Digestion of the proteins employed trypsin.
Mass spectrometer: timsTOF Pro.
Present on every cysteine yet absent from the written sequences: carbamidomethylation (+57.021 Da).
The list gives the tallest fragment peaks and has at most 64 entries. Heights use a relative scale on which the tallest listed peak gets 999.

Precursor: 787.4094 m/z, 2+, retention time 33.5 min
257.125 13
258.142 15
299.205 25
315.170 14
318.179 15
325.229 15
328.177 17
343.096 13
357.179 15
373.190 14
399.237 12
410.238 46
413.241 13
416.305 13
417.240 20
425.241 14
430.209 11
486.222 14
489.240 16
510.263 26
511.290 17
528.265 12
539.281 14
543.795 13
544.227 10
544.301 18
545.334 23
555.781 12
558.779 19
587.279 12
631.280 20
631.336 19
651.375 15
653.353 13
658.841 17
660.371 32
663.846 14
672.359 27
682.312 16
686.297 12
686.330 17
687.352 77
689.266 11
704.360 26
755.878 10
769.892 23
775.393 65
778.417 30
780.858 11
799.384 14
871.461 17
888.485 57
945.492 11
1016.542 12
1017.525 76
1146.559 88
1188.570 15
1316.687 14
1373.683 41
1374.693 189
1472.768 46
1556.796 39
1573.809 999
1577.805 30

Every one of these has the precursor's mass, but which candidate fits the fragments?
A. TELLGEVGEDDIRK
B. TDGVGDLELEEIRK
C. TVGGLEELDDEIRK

C
Matched b and y fragment ions: 4 for A, 3 for B and 15 for C.

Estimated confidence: near certain
Annotation: b3 (258.142) | b4 (315.170) | internal GGLE (357.179) | internal EIR (399.237) | b5-18 (410.238) | y3 (416.305) | b6-18 (539.281) | y4 (545.334) | y11^2 (658.841) | y5 (660.371) | b7 (686.330) | y12^2 (687.352) | y6 (775.393) | precursor-18^2 (778.417) | y7-17 (871.461) | y7 (888.485) | y8 (1017.525) | y9 (1146.559) | y11 (1316.687) | y12 (1373.683) | y13 (1472.768) | precursor (1573.809)